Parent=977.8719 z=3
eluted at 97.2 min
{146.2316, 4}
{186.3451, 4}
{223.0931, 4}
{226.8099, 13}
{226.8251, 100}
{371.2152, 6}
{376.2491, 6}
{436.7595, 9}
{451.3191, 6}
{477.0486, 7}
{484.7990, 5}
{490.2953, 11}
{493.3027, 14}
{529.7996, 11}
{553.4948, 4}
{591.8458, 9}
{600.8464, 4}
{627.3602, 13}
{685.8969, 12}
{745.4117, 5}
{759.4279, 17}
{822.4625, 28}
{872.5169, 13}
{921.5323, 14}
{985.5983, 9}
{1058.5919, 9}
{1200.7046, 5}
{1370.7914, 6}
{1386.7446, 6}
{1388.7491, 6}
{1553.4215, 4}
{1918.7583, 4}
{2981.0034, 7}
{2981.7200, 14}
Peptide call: (+304.21)-ANPTALLQSAVMMLQHVGENAK(+304.21)
Est. probability: 99%
PTMs: a TMTpro tag on the N-terminus and a TMTpro tag on K22
Calculated monoisotopic mass: 2930.5967 Da
Mass error: -1.0 ppm
Cleavages seen: 10 of 21
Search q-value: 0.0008
Protein: 3-isopropylmalate dehydrogenase (leuB, Q6MNJ0)
Location: 271-292
Taxon: Bdellovibrio bacteriovorus
Measured neutral mass: 2930.594 Da
Fragment matches: y(1) 451.3191; y(5) 822.4625; y(6) 921.5323; y(7) 1058.5919; y(7)(2+) 529.7996; b(1) 376.2491; b(2) 490.2953; b(5) 759.4279; b(6) 872.5169; b(7) 985.5983; b(11) 1370.7914

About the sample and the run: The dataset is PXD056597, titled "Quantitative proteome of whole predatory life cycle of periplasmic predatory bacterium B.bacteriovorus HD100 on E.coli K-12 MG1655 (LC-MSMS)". Derived from Bdellovibrio bacteriovorus HD100. The sample: strain: HD100 and K-12 MG1655; material: cell pellet; genotype: wild type; medium: Ca/HEPES buffer. enzyme=trypsin. Analysis was carried out on Orbitrap Fusion Lumos.